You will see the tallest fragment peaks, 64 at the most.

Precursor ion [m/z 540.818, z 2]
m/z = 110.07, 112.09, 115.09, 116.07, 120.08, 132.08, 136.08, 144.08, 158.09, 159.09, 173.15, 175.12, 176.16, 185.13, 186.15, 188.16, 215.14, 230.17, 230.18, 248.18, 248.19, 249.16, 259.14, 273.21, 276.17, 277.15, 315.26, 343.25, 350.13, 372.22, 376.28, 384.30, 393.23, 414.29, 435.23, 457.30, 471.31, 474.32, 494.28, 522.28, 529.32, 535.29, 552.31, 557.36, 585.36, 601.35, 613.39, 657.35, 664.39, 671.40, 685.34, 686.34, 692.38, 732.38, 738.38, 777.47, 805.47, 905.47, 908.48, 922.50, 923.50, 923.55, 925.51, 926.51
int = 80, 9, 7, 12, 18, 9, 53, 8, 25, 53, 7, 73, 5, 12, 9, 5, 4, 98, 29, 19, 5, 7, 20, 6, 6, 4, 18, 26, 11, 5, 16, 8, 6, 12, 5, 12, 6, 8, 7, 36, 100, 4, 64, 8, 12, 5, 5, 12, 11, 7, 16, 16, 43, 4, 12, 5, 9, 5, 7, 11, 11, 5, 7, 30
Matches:
- [TMT6plex]-IADYLTR | 0.99
Modified residues: a TMT 6/10/11-plex tag on the N-terminus | Elemental formula: C46[13C]4H82N11[15N]O14 | Theoretical neutral mass: 1079.6178 Da | Share of listed intensity explained: 53% | Protein: Protein CIP2A (CIP2A, Q8TCG1) | Position in protein: 267-273 | Organism: Homo sapiens | Measured neutral mass: 1079.621 Da
Peaks accounted for: {"175.12": "y1", "276.17": "y2", "552.31": "y4", "738.38": "y6", "343.25": "b1", "414.29": "b2", "529.32": "b3", "692.38": "b4", "805.47": "b5", "158.09": "y1-17", "259.14": "y2-17", "372.22": "y3-17", "535.29": "y4-17", "315.26": "a1", "664.39": "a4", "777.47": "a5", "215.14": "internal LT", "249.16": "internal YL-28", "277.15": "internal YL", "350.13": "internal ADY", "112.09": "R-17 immonium", "136.08": "Y immonium", "230.17": "tag ion"}

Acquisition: The analysed material came from Homo sapiens. Sample conditions: run type: fraction series; material: cells; fraction: 4. Proteolysis was carried out with trypsin. The fragmentation method was HCD, and the measurements were made on Q Exactive HF.